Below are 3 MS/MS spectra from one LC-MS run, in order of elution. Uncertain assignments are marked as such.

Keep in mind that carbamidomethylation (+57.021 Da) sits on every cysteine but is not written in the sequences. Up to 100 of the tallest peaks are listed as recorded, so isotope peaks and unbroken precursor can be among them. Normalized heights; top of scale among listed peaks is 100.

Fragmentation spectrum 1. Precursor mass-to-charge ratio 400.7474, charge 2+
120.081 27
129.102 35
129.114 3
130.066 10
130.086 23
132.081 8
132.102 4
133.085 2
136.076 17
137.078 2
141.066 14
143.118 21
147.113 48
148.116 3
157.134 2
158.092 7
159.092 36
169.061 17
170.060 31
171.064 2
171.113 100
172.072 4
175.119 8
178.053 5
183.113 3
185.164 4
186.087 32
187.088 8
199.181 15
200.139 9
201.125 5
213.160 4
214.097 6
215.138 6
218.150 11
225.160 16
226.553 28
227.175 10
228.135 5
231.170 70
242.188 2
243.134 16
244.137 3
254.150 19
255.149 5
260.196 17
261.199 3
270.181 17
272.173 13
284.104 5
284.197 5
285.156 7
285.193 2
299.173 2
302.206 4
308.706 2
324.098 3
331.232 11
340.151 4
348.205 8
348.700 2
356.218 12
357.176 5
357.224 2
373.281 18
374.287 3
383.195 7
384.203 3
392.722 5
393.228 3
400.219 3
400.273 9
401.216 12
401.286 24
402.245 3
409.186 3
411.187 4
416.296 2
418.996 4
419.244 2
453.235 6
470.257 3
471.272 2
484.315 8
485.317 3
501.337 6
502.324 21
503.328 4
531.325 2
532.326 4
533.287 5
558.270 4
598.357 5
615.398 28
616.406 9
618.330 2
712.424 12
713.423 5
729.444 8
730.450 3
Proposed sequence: ANIELLK
Posterior probability: 85%
Close rivals: ANLEILK - 5%
The I/L forms fit the peaks equally well.
Mods: none | Monoisotopic mass: 799.4804 Da | Bonds covered: 6 of 6
Fragment assignments for the first candidate:
- y1-H2O, 129.102
- y1-NH3, 130.086
- y1, 147.113
- y1 13C, 148.116
- a2, 158.092
- b2-NH3, 169.061
- b2, 186.087
- y2-H2O, 242.188
- y2, 260.196
- y2 13C, 261.199
- b3, 299.173
- y6-H2O 2+, 356.218
- internal NIE, 357.176
- y3, 373.281
- y3 13C, 374.287
- b4-NH3, 411.187
- internal NIEL, 470.257
- y4-H2O, 484.315
- y4-H2O 13C, 485.317
- y4, 502.324
- y4 13C, 503.328
- y6-NH3, 712.424
- y6-NH3 13C, 713.423
- y6, 729.444
- y6 13C, 730.450

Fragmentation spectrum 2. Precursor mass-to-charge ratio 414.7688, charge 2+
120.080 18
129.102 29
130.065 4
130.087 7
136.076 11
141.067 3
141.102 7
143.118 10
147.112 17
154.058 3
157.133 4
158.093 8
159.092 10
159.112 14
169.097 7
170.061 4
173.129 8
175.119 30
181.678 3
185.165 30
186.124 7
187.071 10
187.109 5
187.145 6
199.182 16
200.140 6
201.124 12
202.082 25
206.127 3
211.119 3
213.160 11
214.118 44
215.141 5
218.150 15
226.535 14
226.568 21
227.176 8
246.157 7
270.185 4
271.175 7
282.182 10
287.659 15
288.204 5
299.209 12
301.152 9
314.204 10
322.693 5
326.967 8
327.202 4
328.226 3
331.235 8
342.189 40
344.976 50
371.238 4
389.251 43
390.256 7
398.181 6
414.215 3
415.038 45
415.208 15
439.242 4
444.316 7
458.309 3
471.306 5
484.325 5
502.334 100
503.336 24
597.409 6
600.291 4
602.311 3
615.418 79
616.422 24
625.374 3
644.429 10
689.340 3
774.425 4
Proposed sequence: GGVILTIR
Posterior probability: 90%
Mods: none | Monoisotopic mass: 827.5229 Da | Bonds covered: 5 of 7
Fragment assignments:
- y1-NH3, 158.093
- y1, 175.119
- a3, 186.124
- b3, 214.118
- y2-NH3, 271.175
- y2, 288.204
- y5-H2O 2+, 299.209
- b4, 327.202
- y3-H2O, 371.238
- y3, 389.251
- y3 13C, 390.256
- y4-H2O, 484.325
- y4, 502.334
- y4 13C, 503.336
- y5-H2O, 597.409
- y5, 615.418
- y5 13C, 616.422

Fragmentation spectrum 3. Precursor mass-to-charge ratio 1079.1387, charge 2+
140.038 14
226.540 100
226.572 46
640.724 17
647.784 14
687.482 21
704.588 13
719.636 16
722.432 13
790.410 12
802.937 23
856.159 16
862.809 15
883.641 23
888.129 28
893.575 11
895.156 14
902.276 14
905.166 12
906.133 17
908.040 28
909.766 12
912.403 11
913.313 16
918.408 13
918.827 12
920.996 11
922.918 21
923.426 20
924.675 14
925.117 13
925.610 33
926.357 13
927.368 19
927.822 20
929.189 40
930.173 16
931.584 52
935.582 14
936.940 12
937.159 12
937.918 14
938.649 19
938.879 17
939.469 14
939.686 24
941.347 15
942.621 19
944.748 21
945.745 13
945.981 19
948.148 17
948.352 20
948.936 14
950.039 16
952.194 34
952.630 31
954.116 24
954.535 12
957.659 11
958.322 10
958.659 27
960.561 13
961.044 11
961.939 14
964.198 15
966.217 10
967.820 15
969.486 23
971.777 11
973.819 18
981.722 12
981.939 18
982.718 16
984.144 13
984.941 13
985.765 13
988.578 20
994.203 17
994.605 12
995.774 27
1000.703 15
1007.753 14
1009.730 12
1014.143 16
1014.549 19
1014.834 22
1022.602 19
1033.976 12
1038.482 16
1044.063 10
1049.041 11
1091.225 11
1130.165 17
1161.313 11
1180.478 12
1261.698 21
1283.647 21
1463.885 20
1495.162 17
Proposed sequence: not identified

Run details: Sample from Fervidobacterium pennivorans DSM 9078. The sample: strain: DSM 9078; genome: CP003260. Protein cleavage by trypsin. For these measurements the instrument was Orbitrap Exploris 480.